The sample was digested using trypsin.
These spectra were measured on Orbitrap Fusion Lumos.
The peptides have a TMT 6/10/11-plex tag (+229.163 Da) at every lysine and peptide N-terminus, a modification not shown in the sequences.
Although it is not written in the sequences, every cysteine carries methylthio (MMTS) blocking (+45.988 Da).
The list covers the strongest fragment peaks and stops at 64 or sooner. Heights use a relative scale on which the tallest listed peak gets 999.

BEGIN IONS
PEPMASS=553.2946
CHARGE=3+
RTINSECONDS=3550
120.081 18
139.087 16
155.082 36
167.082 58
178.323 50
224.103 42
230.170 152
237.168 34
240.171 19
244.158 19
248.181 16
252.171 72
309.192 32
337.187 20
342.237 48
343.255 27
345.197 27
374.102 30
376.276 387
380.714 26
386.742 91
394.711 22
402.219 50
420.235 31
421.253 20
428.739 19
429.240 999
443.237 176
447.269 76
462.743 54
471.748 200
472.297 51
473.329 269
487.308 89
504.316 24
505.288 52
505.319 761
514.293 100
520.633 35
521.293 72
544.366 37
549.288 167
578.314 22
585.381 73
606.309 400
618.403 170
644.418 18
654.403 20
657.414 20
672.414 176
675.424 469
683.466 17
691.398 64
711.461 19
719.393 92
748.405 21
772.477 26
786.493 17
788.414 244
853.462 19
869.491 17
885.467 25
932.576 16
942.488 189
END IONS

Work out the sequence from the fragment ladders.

Precursor m/z 553.2946 at 3+ works out to 1656.862 Da neutral mass.

Stepping through the y ions from the C-terminus, beginning from water plus a proton (19.018):
y1 376.276: +357.258 = K(+229.16)
y2 505.319: +129.043 = E
y3 618.403: +113.084 = L/I
y4 675.424: +57.021 = G
y5 772.477: +97.053 = P
Gap from the last y ion to MH+: 885.39 = an unresolved gap

The b series is read from the N-terminus and starts from a proton (1.007):
b1 345.197: +344.190 = D with the terminal +229.16
b2 402.219: +57.022 = G
b3 549.288: +147.069 = F
b4 606.309: +57.021 = G
b5 719.393: +113.084 = L/I

Joining the ladders at b 719.393 and y 772.477: 167.01 = S(+79.97)

The sequence assigned to this spectrum is DGFGLS[Phospho]PGIEK, and its computed mass is 1656.853 Da. These steps cannot tell L from I.

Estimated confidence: high, 99%
Peaks accounted for: {"120.081": "imm(F)", "155.082": "PG internal", "230.170": "whole tag", "244.158": "y2-H2O 2+", "345.197": "b1", "376.276": "y1", "386.742": "y5 2+", "402.219": "b2", "421.253": "y6-H3PO4 2+", "487.308": "y2-H2O", "505.319": "y2", "520.633": "precursor-H3PO4 3+", "521.293": "a3", "549.288": "b3", "578.314": "a4", "606.309": "b4", "618.403": "y3", "657.414": "y4-H2O", "675.424": "y4", "691.398": "a5", "719.393": "b5", "772.477": "y5", "788.414": "b6-H3PO4", "885.467": "b7-H3PO4", "942.488": "b8-H3PO4"}